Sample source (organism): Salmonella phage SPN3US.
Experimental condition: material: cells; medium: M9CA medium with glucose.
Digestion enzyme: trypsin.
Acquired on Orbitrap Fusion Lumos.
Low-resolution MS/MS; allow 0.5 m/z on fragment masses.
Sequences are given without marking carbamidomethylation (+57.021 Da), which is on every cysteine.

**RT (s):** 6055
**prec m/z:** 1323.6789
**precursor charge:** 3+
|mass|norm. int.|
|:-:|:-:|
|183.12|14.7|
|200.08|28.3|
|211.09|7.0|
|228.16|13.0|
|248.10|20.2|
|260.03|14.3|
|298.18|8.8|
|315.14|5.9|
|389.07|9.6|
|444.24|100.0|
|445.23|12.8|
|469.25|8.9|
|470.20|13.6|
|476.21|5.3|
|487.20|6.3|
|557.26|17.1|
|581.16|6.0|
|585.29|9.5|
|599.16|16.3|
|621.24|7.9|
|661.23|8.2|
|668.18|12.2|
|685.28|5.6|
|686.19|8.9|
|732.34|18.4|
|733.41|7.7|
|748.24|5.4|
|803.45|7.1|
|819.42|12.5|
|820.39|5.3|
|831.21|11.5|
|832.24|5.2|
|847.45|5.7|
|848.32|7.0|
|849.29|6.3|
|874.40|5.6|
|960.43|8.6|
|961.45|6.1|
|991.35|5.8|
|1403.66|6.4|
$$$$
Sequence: QVSGDESYLDAAPLAELHAPAGM(ox)ILPITTGDYVIPVTK, tentative, 60%
Measured neutral mass: 3968.015 Da
Peaks accounted for:
  200.08 a2
  211.09 b2-NH3
  228.16 b2
  248.10 y2
  298.18 b3-NH3
  315.14 b3
  444.24 y4
  445.23 y4 isotope
  469.25 b5-H2O
  470.20 b5-NH3
  487.20 b5
  557.26 y5
  599.16 b6-NH3
  685.28 b7-H2O
  686.19 b7-NH3
  819.42 y7
  820.39 y7 isotope
  848.32 b8-H2O
  991.35 y9
  1403.66 y13